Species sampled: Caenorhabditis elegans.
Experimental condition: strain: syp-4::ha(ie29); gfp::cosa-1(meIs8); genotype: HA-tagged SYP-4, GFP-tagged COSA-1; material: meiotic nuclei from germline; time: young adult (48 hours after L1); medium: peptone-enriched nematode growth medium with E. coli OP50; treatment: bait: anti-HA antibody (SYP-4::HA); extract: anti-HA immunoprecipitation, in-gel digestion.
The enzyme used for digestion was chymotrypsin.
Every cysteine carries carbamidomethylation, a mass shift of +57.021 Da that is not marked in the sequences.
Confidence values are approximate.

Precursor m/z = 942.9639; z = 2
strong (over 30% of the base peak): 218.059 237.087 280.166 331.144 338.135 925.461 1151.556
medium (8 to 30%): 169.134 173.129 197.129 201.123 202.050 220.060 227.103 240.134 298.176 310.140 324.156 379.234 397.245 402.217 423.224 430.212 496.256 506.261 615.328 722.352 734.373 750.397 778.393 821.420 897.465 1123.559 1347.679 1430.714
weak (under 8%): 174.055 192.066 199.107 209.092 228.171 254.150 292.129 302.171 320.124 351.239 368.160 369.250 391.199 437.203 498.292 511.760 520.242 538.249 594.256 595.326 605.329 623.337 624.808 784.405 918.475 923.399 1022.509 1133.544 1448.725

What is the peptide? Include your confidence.
GCLVKGYFPEPVTVTW[+31.9898] (prob. 90%)

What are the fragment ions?
169.134 (int PV-28) | 173.129 (int VT-28) | 197.129 (int PV) | 199.107 (int PE-28) | 201.123 (int VT) | 209.092 (int PE-18) | 218.059 (b2) | 227.103 (int PE) | 228.171 (int VK) | 237.087 (y1) | 280.166 (int PVT-18) | 298.176 (int PVT) | 302.171 (int TVT) | 320.124 (y2-18) | 324.156 (int PEP) | 331.144 (b3) | 338.135 (y2) | 368.160 (int GYF) | 397.245 (int PVTV) | 402.217 (a4) | 423.224 (int PEPV) | 430.212 (b4) | 437.203 (y3) | 496.256 (int KGYF) | 498.292 (int PVTVT) | 511.760 (b9(2+)) | 520.242 (y4-18) | 538.249 (y4) | 615.328 (b6) | 623.337 (int PEPVTV) | 624.808 (b11(2+)) | 734.373 (y6) | 750.397 (a7) | 778.393 (b7) | 897.465 (a8) | 925.461 (b8) | 1022.509 (b9) | 1123.559 (a10) | 1133.544 (b10-18) | 1151.556 (b10) | 1347.679 (b12) | 1430.714 (b13-18) | 1448.725 (b13)